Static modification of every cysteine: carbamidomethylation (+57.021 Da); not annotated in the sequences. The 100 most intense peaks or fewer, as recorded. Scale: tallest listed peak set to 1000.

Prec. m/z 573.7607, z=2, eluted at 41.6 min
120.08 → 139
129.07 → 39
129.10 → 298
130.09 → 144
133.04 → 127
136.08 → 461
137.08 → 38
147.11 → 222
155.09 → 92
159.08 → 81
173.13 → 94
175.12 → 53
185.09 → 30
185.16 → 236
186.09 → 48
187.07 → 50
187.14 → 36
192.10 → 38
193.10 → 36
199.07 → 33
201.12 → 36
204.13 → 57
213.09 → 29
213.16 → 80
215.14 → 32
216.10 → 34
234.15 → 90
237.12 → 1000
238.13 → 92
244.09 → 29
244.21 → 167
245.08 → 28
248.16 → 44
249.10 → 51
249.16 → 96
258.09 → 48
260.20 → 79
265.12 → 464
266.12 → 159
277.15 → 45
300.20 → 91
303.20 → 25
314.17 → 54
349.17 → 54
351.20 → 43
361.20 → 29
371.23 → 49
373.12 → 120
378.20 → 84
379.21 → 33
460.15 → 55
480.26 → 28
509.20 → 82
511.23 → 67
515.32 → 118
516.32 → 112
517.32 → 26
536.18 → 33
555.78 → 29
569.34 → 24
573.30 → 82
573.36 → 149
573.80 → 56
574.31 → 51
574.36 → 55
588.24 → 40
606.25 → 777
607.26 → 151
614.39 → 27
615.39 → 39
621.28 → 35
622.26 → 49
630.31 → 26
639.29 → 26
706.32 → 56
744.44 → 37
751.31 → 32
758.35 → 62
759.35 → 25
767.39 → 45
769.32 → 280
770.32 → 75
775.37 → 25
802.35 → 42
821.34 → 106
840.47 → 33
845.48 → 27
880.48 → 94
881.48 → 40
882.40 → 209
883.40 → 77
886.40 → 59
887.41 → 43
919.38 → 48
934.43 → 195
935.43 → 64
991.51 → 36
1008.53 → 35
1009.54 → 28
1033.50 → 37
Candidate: TYLYPCDSK (secure)
Molecular formula: C51H75N11O17S
Theoretical neutral mass: 1145.5063 Da
Precursor error: +0.5 ppm
Bond coverage: 7 of 8
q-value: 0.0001
Protein match: Papain family cysteine protease domain containing protein (EHI_050800, C4LTV0)
Species: Entamoeba histolytica
Measured neutral mass: 1145.507 Da
Fragment assignments:
  129.10 y1-H2O
  130.09 y1-NH3
  133.04 immonium C(cam)
  136.08 immonium Y
  137.08 immonium Y isotope
  147.11 y1
  234.15 y2
  237.12 a2
  238.13 a2 isotope
  249.16 internal YL-CO
  258.09 internal PC
  265.12 b2
  266.12 b2 isotope
  277.15 internal YL
  349.17 y3
  373.12 internal PCD
  378.20 b3
  379.21 b3 isotope
  460.15 internal PCDS
  509.20 y4
  536.18 internal YPCD
  588.24 y5-H2O
  606.25 y5
  607.26 y5 isotope
  751.31 y6-H2O
  769.32 y6
  770.32 y6 isotope
  882.40 y7
  883.40 y7 isotope
Probable second peptide in the scan: IVLDCQDGVK, charge 2, m/z 573.80; its peaks: b2 213.16, y3 303.20, y6 706.32, y7 821.34, y8 934.43, y9 1033.50

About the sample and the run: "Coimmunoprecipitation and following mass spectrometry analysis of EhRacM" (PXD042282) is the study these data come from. In terms of species, the sample is from Entamoeba histolytica HM-1:IMSS. Sample details: strain: HM-1:IMSS; material: trophozoites; genotype: empty vector (pEhEx-HA mock); treatment: DSP crosslinking; medium: BIS medium; extract: anti-HA co-immunoprecipitation eluate. Proteolysis was carried out with trypsin. The instrument was Orbitrap Fusion Lumos.